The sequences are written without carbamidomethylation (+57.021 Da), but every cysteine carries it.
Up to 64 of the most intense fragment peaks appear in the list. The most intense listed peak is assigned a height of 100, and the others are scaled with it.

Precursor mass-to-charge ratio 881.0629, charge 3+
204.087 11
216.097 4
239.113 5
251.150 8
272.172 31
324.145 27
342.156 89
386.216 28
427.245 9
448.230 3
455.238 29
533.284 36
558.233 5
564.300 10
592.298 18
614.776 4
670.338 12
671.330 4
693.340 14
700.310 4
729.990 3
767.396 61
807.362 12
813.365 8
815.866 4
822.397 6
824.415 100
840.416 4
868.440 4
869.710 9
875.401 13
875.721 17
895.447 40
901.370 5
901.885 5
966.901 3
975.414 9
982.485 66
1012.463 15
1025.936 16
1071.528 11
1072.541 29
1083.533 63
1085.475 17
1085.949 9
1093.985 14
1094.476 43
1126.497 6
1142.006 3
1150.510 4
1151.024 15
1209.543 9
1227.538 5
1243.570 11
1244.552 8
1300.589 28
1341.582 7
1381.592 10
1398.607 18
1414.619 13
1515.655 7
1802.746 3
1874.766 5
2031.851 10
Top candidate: GFHIHTFGDNTNGCTSAGPHFNPR [confident]
Molecular formula: C114H161N37O35S
Theoretical neutral mass: 2640.1677 Da
Cleavages seen: 19 of 23
Protein: Superoxide dismutase [Cu-Zn] (SMACR_05035, A0A8S9A5J0)
Species: Sordaria macrospora
Neutral mass: 2640.167 Da
Order not shown by the fragments: G1-H3, G8-D9, P23-R24
Peaks accounted for: 216.10: NT internal | 239.11: HT internal | 251.15: HI internal | 272.17: y2 | 324.15: b3-H2O | 342.16: b3 | 386.22: y3 | 427.25: a4 | 448.23: y8++ | 455.24: b4 | 533.28: y4 | 564.30: a5 | 592.30: b5 | 670.34: y5 | 693.34: b6 | 767.40: y6 | 822.40: b7-H2O | 824.42: y7 | 840.42: b7 | 875.40: precursor-NH3+++ | 895.45: y8 | 901.37: y17++ | 982.49: y9 | 1012.46: b9 | 1083.53: y10 | 1085.48: y20-NH3++ | 1093.99: y20++ | 1126.50: b10 | 1142.01: y21-NH3++ | 1150.51: y21++ | 1209.54: b11-H2O | 1227.54: b11 | 1243.57: y11 | 1300.59: y12 | 1341.58: b12 | 1381.59: b13-NH3 | 1398.61: b13 | 1414.62: y13 | 1515.66: y14 | 1874.77: b18 | 2031.85: y19-H2O

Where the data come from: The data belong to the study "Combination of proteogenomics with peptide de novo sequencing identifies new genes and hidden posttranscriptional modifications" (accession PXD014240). In terms of species, the sample is from Sordaria macrospora. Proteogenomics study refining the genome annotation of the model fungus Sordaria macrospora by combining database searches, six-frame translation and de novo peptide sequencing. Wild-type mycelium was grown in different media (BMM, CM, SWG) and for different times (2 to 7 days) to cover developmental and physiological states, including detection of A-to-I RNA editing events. Sample conditions: strain: R19027 (wild type); genotype: wild type; genome: PRJNA391581; material: mycelium; time: 7 days; medium: BMM liquid medium; method: trypsin digestion, pH 8. Proteins were cut into peptides with trypsin.